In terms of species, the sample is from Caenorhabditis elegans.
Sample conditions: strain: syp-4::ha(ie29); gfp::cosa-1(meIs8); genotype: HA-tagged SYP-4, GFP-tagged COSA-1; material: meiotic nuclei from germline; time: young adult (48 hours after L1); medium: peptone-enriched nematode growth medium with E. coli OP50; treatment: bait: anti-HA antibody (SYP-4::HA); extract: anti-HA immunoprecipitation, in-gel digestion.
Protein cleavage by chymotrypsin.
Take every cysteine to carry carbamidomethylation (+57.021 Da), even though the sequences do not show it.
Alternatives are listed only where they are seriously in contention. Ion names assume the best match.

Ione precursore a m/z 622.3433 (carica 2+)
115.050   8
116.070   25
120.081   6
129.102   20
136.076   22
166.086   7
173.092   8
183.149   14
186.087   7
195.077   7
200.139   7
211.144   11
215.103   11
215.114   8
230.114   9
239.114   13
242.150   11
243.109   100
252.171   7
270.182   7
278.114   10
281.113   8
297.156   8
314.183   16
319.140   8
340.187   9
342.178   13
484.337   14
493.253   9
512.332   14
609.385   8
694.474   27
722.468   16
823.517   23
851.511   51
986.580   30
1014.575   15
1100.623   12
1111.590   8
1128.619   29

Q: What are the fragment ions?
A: 116.070 y1 +P, 230.114 y2 +N, 512.332 b4, 609.385 b5 +P, 722.468 b6 +I, 851.511 b7 +E, 1014.575 b8 +Y, 1128.619 b9 +N, 1111.590 b9-NH3, 484.337 a4, 694.474 a6, 823.517 a7, 986.580 a8, 1100.623 a9, 340.187 int. PIE, 136.076 Imm-Y

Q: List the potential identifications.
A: RKNLPIEYNP
Match confidence: 99%

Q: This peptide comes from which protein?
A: Major sperm protein 32 (msp-32, P53018), residues 181 to 190; number of other genes with the same peptide: 15.

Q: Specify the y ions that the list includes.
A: y1 and y2.

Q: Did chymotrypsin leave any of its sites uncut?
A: It contains 1, located after Y8.